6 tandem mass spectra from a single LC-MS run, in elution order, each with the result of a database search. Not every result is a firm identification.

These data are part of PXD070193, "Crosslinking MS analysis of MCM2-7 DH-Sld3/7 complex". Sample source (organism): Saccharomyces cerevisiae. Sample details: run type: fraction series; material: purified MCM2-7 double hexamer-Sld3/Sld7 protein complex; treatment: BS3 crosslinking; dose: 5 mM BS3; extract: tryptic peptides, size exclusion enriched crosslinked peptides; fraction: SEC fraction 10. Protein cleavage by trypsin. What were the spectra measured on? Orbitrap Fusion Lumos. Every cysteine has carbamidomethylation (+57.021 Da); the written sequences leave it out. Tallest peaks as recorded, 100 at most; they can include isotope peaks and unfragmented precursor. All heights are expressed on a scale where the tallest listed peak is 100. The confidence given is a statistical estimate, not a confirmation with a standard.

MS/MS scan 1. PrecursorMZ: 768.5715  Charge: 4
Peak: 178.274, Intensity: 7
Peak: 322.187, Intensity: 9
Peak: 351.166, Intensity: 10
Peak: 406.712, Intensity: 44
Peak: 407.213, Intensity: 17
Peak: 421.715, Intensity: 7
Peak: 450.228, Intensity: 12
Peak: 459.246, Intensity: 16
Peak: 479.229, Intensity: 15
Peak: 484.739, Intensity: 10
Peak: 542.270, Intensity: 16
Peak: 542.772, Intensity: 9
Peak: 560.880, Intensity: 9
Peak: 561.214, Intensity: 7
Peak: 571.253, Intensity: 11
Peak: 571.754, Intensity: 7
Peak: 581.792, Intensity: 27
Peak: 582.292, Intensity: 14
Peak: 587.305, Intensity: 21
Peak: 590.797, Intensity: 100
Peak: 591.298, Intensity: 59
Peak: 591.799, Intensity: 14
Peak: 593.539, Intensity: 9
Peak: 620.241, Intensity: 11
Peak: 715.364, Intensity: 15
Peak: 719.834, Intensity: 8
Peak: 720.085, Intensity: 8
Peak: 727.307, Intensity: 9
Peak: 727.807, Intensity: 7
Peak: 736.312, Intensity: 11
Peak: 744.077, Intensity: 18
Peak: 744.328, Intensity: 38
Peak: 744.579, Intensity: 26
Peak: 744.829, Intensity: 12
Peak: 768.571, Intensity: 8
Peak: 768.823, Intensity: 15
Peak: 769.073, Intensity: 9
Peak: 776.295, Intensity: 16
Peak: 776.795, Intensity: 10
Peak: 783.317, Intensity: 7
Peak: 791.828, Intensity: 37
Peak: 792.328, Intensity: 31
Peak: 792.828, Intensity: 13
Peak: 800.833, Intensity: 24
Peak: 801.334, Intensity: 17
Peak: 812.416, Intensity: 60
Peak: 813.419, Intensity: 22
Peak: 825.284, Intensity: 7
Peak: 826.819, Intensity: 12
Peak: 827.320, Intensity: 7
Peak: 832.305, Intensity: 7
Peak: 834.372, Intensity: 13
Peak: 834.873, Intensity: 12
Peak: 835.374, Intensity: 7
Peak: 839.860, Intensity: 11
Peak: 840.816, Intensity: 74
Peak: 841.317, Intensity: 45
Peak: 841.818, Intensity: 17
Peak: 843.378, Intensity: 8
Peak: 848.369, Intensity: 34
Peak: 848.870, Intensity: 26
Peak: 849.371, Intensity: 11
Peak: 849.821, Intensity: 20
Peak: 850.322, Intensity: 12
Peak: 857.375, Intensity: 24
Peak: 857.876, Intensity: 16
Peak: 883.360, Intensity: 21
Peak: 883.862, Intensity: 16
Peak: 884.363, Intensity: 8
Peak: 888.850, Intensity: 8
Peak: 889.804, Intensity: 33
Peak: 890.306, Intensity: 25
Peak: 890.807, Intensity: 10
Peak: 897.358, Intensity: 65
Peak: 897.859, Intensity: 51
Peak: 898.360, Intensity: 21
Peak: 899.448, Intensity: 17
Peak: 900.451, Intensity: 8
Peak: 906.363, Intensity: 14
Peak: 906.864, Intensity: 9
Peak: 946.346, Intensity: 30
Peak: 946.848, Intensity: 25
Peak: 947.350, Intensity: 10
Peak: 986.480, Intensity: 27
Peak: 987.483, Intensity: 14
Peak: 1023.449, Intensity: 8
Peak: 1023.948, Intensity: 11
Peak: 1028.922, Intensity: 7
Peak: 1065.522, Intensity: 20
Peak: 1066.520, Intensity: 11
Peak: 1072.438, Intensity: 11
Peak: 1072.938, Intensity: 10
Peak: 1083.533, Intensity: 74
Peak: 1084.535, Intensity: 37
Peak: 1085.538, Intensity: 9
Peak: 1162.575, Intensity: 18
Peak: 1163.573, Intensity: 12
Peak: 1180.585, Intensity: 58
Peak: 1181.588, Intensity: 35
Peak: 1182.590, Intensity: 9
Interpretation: no peptide assigned
Measured neutral mass: 3070.257 Da

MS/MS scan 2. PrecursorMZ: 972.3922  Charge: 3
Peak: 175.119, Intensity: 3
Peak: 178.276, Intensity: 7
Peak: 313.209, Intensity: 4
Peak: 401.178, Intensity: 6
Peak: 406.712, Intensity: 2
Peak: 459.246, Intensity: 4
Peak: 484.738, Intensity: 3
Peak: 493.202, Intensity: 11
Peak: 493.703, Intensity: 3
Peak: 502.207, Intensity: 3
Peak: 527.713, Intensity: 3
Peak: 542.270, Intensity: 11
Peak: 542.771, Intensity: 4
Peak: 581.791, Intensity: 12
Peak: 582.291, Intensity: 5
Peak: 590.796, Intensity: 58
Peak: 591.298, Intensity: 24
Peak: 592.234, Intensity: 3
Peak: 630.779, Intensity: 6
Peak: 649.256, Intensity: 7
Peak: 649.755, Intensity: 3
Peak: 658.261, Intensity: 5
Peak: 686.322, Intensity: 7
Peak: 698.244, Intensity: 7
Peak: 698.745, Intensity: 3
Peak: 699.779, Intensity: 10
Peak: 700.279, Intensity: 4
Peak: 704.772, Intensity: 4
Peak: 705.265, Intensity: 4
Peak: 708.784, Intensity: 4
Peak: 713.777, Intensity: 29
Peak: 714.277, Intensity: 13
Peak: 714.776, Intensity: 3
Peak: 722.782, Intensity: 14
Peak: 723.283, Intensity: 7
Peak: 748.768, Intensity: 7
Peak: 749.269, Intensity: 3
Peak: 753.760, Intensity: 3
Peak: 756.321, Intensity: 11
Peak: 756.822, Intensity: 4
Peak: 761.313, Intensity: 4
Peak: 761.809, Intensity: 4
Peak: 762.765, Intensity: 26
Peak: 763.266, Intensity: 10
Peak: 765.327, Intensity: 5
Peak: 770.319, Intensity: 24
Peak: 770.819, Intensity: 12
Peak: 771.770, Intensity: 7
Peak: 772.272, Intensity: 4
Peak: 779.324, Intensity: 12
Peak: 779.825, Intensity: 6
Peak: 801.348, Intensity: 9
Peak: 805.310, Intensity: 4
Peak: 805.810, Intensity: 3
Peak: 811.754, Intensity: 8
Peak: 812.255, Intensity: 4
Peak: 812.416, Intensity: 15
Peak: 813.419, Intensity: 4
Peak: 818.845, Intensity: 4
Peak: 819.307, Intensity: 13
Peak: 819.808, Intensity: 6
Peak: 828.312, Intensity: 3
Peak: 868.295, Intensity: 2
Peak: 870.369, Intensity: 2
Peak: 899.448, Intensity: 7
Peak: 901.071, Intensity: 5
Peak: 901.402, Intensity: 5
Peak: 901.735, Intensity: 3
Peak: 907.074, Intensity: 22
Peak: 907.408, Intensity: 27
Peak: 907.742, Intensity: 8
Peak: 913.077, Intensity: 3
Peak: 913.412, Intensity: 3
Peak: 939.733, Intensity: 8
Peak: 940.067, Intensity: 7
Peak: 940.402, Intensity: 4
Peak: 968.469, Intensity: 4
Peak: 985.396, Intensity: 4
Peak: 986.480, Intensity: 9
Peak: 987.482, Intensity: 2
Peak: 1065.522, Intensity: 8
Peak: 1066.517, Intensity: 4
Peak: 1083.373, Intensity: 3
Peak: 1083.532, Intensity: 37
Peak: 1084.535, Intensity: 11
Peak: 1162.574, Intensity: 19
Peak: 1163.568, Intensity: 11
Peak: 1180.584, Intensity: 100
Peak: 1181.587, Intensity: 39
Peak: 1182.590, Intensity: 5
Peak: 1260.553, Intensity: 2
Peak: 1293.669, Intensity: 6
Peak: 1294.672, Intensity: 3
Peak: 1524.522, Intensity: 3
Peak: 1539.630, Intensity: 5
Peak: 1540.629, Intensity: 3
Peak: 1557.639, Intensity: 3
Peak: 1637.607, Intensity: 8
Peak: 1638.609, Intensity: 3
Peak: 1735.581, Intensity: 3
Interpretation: RREEDDS[+79.9663]DS[+79.9663]ENELPPSSPQQHFR [99%]
PTMs: phosphorylation on S7 and phosphorylation on S9
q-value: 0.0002
Measured neutral mass: 2914.155 Da
Matched peaks: {"175.119": "y1", "313.209": "b2", "401.178": "b6(2+)", "406.712": "y6(2+)", "459.246": "y3", "484.738": "y8-H2O(2+)", "493.202": "b8-H3PO4(2+)", "493.703": "b8-H3PO4(2+)+i", "542.270": "y9(2+)", "542.771": "y9(2+)+i", "581.791": "y10-H2O(2+)", "582.291": "y10-H2O(2+)+i", "590.796": "y10(2+)", "591.298": "y10(2+)+i", "686.322": "b5", "698.244": "b11-H3PO4(2+)", "698.745": "b11-H3PO4(2+)+i", "762.765": "b12-H3PO4(2+)", "763.266": "b12-H3PO4(2+)+i", "801.348": "b6", "811.754": "b12(2+)", "812.255": "b12(2+)+i", "812.416": "y6", "813.419": "y6+i", "819.307": "b13-H3PO4(2+)", "819.808": "b13-H3PO4(2+)+i", "868.295": "b13(2+)", "870.369": "b7-H3PO4", "899.448": "y7", "939.733": "p-H3PO4(3+)", "940.067": "p-H3PO4(3+)+i", "940.402": "p-H3PO4(3+)+2i", "968.469": "y8-H2O", "985.396": "b8-H3PO4", "986.480": "y8", "987.482": "y8+i", "1065.522": "y9-H2O", "1066.517": "y9-H2O+i", "1083.373": "b8", "1083.532": "y9", "1084.535": "y9+i", "1162.574": "y10-H2O", "1163.568": "y10-H2O+i", "1180.584": "y10", "1181.587": "y10+i", "1182.590": "y10+2i", "1293.669": "y11", "1294.672": "y11+i", "1524.522": "b12-H3PO4", "1637.607": "b13-H3PO4", "1638.609": "b13-H3PO4+i", "1735.581": "b13"}

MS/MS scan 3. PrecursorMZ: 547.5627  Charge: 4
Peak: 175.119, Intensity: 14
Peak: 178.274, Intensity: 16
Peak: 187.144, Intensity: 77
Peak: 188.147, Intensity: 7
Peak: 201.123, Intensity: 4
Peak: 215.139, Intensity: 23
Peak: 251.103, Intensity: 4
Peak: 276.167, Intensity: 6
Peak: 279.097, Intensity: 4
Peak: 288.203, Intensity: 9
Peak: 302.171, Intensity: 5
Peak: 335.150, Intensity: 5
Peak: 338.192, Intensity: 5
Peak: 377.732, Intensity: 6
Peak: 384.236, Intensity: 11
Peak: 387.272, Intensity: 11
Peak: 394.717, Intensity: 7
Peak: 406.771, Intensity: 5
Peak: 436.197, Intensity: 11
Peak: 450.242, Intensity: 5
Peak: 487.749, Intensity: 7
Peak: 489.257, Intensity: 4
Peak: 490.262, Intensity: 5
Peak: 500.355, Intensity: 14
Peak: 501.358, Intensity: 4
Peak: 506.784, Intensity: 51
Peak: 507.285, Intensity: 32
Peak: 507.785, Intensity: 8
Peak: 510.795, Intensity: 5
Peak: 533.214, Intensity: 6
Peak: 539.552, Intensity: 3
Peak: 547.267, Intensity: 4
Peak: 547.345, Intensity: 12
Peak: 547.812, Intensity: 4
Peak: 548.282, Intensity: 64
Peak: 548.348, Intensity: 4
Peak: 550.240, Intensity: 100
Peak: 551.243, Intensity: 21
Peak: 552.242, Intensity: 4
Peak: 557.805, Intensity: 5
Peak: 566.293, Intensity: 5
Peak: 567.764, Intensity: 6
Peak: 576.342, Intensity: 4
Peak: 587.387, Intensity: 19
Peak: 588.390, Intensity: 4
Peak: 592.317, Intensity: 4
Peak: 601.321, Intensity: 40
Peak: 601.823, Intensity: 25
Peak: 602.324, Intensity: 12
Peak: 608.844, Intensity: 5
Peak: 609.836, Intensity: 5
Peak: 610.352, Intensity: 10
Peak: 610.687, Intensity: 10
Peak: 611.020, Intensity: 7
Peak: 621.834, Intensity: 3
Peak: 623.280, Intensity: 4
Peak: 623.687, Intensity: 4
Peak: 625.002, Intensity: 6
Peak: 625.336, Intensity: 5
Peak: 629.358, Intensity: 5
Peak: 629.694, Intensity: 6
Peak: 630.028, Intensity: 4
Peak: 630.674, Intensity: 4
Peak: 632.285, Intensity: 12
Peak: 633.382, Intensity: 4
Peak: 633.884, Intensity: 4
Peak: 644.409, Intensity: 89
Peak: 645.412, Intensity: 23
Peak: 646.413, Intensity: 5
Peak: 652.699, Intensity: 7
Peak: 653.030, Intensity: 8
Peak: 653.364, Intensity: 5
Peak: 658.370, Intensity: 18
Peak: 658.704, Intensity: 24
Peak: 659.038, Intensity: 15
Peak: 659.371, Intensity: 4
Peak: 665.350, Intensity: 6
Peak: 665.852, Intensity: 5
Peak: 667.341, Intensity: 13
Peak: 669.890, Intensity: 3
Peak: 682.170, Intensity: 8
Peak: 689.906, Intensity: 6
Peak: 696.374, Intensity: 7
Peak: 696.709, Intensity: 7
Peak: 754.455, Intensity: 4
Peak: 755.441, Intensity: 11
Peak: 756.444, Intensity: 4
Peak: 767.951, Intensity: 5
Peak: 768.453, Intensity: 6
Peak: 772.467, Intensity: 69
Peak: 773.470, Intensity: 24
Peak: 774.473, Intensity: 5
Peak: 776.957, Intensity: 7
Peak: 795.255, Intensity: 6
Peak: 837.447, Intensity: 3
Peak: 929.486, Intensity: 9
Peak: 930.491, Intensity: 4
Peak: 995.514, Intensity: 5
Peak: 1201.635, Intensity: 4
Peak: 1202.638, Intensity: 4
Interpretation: unidentified
Measured neutral mass: 2186.222 Da

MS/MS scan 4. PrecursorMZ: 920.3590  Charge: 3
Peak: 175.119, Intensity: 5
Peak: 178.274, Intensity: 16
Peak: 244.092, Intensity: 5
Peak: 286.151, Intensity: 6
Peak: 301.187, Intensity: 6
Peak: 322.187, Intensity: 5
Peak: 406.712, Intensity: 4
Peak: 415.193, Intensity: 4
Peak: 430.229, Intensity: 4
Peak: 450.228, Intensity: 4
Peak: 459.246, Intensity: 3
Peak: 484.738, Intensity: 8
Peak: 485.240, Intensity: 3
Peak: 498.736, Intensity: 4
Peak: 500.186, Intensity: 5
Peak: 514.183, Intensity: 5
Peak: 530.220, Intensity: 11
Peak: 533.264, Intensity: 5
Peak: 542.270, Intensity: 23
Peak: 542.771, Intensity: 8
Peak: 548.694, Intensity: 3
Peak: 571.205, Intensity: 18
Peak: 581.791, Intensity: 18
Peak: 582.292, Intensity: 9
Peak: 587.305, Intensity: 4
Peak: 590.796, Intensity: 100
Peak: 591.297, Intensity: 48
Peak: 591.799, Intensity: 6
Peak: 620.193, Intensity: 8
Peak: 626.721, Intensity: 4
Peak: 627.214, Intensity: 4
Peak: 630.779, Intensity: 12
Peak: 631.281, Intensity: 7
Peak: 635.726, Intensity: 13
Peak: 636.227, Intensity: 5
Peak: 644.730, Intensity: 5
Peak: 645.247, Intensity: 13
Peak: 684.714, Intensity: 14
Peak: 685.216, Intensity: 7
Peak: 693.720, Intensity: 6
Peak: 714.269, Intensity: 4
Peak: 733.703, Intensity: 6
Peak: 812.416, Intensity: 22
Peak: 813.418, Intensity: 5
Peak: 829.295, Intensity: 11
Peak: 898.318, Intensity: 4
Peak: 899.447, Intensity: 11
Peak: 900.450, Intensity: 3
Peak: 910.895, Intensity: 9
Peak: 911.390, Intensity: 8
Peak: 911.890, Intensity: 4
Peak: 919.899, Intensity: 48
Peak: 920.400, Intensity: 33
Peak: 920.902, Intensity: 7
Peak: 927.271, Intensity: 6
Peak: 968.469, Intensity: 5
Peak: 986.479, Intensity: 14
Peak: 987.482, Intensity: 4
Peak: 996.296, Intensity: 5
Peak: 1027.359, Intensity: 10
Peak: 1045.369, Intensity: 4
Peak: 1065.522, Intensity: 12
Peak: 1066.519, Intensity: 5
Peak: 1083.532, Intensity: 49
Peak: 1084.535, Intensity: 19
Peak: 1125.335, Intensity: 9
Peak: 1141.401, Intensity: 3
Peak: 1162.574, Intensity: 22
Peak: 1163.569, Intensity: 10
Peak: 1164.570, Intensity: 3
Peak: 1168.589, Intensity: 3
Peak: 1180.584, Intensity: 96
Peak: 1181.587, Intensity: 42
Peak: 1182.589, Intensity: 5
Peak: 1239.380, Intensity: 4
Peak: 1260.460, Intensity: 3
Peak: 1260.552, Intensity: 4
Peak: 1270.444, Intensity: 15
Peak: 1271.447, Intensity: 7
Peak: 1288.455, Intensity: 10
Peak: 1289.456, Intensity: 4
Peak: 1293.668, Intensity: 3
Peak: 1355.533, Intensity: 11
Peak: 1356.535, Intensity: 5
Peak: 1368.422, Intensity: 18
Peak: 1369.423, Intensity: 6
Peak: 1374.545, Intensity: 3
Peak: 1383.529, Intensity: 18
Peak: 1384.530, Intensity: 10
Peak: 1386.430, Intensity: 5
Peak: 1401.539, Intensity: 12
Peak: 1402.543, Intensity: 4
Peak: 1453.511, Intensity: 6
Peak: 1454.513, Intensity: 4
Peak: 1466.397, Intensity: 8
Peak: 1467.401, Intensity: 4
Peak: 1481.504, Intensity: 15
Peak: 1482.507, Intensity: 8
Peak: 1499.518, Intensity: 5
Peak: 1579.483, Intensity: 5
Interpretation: REEDDS[+79.9663]DS[+79.9663]ENELPPSSPQQHFR [99%]
PTMs: phosphorylation on S6 and phosphorylation on S8
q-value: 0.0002
Measured neutral mass: 2758.055 Da
Matched peaks: {"175.119": "y1", "244.092": "internal EN", "286.151": "b2", "322.187": "y2", "406.712": "y6(2+)", "415.193": "b3", "450.228": "y7(2+)", "459.246": "y3", "484.738": "y8-H2O(2+)", "485.240": "y8-H2O(2+)+i", "530.220": "b4", "533.264": "y9-H2O(2+)", "542.270": "y9(2+)", "542.771": "y9(2+)+i", "581.791": "y10-H2O(2+)", "582.292": "y10-H2O(2+)+i", "587.305": "y4", "590.796": "y10(2+)", "591.297": "y10(2+)+i", "591.799": "y10(2+)+2i", "620.193": "b10-H3PO4(2+)", "645.247": "b5", "684.714": "b11-H3PO4(2+)", "685.216": "b11-H3PO4(2+)+i", "714.269": "b6-H3PO4", "733.703": "b11(2+)", "812.416": "y6", "813.418": "y6+i", "829.295": "b7-H3PO4", "899.447": "y7", "900.450": "y7+i", "927.271": "b7", "968.469": "y8-H2O", "986.479": "y8", "987.482": "y8+i", "996.296": "b8-H3PO4", "1065.522": "y9-H2O", "1066.519": "y9-H2O+i", "1083.532": "y9", "1084.535": "y9+i", "1125.335": "b9-H3PO4", "1162.574": "y10-H2O", "1163.569": "y10-H2O+i", "1164.570": "y10-H2O+2i", "1180.584": "y10", "1181.587": "y10+i", "1182.589": "y10+2i", "1239.380": "b10-H3PO4", "1293.668": "y11", "1368.422": "b11-H3PO4", "1369.423": "b11-H3PO4+i", "1466.397": "b11", "1467.401": "b11+i", "1481.504": "b12-H3PO4", "1482.507": "b12-H3PO4+i", "1579.483": "b12"}

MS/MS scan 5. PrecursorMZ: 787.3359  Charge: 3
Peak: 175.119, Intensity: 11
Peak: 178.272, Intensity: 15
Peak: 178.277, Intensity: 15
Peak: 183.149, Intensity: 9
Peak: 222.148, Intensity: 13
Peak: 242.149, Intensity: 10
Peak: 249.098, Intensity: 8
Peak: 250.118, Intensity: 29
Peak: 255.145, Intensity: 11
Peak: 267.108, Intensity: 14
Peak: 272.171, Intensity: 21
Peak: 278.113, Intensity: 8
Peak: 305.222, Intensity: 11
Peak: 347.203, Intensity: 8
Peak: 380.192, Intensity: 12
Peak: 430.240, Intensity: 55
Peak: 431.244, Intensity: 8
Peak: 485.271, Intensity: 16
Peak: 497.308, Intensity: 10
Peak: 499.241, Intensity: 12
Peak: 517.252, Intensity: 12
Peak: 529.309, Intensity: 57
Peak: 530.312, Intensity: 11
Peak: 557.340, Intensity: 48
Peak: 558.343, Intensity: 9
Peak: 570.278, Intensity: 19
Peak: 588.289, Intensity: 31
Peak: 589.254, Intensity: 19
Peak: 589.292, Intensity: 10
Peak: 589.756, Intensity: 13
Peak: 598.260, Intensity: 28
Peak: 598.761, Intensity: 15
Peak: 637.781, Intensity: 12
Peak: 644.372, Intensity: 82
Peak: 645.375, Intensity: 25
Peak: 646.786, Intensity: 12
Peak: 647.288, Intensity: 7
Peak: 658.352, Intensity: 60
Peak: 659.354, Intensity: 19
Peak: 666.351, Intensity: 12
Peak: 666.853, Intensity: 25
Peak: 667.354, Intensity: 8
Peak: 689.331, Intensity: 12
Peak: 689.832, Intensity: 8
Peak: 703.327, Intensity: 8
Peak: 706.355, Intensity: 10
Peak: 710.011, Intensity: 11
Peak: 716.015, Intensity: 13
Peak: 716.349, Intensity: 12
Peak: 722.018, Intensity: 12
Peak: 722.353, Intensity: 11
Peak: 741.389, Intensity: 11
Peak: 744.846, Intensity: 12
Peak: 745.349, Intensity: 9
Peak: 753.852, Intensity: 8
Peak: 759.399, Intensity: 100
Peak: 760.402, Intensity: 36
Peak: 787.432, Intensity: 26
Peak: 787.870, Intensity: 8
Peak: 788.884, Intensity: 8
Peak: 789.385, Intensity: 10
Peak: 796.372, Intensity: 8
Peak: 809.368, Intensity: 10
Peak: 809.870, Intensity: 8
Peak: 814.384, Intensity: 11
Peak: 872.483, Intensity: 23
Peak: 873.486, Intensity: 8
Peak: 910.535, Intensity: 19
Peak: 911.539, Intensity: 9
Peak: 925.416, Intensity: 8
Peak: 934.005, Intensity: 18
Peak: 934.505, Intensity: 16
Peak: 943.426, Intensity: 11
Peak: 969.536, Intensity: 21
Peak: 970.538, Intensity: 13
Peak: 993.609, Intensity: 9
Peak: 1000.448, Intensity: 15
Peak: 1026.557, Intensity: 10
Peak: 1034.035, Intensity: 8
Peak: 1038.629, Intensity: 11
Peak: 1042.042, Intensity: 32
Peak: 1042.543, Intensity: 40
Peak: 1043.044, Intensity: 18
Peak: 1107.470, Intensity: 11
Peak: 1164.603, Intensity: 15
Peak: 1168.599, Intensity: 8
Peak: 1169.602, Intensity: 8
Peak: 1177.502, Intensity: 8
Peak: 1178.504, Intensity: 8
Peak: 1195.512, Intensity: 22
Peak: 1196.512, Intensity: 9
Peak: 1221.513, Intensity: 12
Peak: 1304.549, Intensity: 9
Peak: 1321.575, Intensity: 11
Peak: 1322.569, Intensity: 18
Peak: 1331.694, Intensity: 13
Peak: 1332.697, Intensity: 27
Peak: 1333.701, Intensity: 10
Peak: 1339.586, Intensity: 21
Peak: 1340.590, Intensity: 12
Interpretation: EHLHAPEEGS[+79.9663]S[+79.9663]GPLTEVGTPR [99%]
PTMs: phosphorylation on S10 and phosphorylation on S11
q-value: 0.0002
Measured neutral mass: 2358.986 Da
Matched peaks: {"175.119": "y1", "249.098": "b2-H2O", "255.145": "y2-NH3", "267.108": "b2", "272.171": "y2", "380.192": "b3", "430.240": "y4", "431.244": "y4+i", "485.271": "y9(2+)", "499.241": "b4-H2O", "517.252": "b4", "529.309": "y5", "530.312": "y5+i", "570.278": "b5-H2O", "588.289": "b5", "589.292": "b5+i", "658.352": "y6", "659.354": "y6+i", "741.389": "y7-H2O", "759.399": "y7", "760.402": "y7+i", "796.372": "b7-H2O", "814.384": "b7", "872.483": "y8", "873.486": "y8+i", "925.416": "b8-H2O", "943.426": "b8", "969.536": "y9", "970.538": "y9+i", "1000.448": "b9", "1026.557": "y10", "1107.470": "y20-NH3(2+)"}

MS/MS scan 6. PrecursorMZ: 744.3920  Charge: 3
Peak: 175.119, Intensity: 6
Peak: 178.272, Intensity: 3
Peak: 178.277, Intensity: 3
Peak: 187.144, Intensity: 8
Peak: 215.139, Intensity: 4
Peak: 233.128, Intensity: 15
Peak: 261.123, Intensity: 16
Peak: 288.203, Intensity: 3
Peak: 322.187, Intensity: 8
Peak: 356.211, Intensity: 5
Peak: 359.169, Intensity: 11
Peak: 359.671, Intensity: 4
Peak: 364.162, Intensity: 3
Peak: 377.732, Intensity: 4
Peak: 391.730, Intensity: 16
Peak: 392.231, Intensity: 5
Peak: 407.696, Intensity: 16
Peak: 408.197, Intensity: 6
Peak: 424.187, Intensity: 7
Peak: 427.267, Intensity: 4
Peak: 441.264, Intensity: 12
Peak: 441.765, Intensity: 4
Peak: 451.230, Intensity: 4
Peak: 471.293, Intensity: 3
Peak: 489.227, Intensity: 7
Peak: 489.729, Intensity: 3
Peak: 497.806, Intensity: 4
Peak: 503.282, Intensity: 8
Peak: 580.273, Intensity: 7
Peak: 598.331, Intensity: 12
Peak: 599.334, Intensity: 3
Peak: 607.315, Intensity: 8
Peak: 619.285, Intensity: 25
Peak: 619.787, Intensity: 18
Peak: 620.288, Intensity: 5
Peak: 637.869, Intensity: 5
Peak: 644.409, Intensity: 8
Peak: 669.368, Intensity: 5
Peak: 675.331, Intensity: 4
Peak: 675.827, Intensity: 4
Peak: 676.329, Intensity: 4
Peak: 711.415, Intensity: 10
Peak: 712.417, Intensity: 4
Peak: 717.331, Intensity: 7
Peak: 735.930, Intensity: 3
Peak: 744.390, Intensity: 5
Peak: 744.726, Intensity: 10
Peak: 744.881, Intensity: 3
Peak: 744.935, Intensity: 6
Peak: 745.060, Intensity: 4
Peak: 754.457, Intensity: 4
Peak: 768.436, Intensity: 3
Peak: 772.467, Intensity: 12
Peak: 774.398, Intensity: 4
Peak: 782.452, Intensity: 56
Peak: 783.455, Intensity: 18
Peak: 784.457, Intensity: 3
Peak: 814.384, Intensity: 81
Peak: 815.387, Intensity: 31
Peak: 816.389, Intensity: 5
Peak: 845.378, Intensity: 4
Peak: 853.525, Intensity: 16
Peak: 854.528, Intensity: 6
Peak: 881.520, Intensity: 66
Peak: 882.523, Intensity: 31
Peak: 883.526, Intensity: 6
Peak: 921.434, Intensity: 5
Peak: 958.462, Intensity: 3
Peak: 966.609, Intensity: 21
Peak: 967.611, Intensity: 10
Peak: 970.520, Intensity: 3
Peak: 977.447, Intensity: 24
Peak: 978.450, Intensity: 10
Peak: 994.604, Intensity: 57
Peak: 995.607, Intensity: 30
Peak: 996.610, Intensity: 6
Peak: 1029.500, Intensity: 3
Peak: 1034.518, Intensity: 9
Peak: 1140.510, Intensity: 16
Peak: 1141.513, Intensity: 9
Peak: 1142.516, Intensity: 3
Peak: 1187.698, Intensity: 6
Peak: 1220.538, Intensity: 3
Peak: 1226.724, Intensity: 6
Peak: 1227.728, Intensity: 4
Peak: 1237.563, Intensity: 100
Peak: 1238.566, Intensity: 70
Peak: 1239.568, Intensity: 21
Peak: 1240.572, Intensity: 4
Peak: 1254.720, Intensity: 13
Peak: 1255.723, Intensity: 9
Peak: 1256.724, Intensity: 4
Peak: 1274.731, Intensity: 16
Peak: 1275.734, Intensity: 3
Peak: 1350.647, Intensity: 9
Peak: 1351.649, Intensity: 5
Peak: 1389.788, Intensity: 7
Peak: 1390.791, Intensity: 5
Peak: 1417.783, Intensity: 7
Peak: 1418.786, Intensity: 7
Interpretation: VRDQVIAVLPYYPHEEFR [99%]
PTMs: none
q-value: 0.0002
Measured neutral mass: 2230.154 Da
Matched peaks: {"175.119": "y1", "233.128": "internal PY-CO", "261.123": "internal PY", "322.187": "y2", "356.211": "b6(2+)", "359.169": "y5(2+)", "359.671": "y5(2+)+i", "364.162": "internal PHE", "391.730": "b7(2+)", "392.231": "b7(2+)+i", "407.696": "y6(2+)", "408.197": "y6(2+)+i", "424.187": "internal PYY", "441.264": "b8(2+)", "441.765": "b8(2+)+i", "451.230": "y3", "489.227": "y7(2+)", "489.729": "y7(2+)+i", "497.806": "b9(2+)", "580.273": "y4", "598.331": "b5", "599.334": "b5+i", "619.285": "y9(2+)", "619.787": "y9(2+)+i", "620.288": "y9(2+)+2i", "711.415": "b6", "712.417": "b6+i", "717.331": "y5", "744.390": "p(3+)", "744.726": "p(3+)+i", "745.060": "p(3+)+2i", "754.457": "a7", "782.452": "b7", "783.455": "b7+i", "784.457": "b7+2i", "814.384": "y6", "815.387": "y6+i", "816.389": "y6+2i", "853.525": "a8", "854.528": "a8+i", "881.520": "b8", "882.523": "b8+i", "883.526": "b8+2i", "966.609": "a9", "967.611": "a9+i", "977.447": "y7", "978.450": "y7+i", "994.604": "b9", "995.607": "b9+i", "996.610": "b9+2i", "1140.510": "y8", "1141.513": "y8+i", "1142.516": "y8+2i", "1220.538": "y9-NH3", "1226.724": "a11", "1227.728": "a11+i", "1237.563": "y9", "1238.566": "y9+i", "1239.568": "y9+2i", "1240.572": "y9+3i", "1254.720": "b11", "1255.723": "b11+i", "1256.724": "b11+2i", "1350.647": "y10", "1351.649": "y10+i", "1389.788": "a12", "1390.791": "a12+i", "1417.783": "b12", "1418.786": "b12+i"}